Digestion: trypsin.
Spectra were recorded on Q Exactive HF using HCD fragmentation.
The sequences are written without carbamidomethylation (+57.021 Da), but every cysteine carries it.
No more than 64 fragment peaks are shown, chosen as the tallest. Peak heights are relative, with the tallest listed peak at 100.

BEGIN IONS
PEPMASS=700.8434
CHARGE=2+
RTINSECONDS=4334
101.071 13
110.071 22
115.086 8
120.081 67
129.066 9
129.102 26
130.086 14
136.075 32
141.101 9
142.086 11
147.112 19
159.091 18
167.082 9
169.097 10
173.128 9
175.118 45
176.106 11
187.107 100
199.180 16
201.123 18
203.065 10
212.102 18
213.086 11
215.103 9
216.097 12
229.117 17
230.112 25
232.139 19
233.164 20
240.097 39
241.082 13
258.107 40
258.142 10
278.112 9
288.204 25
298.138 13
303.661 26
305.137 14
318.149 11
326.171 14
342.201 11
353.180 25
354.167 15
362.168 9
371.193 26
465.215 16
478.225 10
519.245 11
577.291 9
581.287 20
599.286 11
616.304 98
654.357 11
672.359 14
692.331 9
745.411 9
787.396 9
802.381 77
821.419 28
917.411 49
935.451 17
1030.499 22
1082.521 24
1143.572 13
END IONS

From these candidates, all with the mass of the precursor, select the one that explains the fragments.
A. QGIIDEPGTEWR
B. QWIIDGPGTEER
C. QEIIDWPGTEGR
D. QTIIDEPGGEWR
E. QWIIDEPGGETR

C = QEIIDWPGTEGR. Series b and y, matched ions: 1 for A, 1 for B, 10 for C, 2 for D and 3 for E.

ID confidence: near certain, 99%
Annotated peaks:
y1+: 175.12
y2+: 232.14
y5+: 519.25
y6+: 616.30
y7+: 802.38
y8+: 917.41
y9+: 1030.50
y10+: 1143.57
b2+: 258.11
b3+: 371.19
y6-NH3+: 599.29
b2-H2O+: 240.10
b2-NH3+: 241.08
b3-H2O+: 353.18
b3-NH3+: 354.17
b5-H2O+: 581.29
a1+: 101.07
a2+: 230.11
precursor-NH3++: 692.33
internal-ID-CO: 201.12
internal-ID: 229.12
internal-IID: 342.20
imm W: 159.09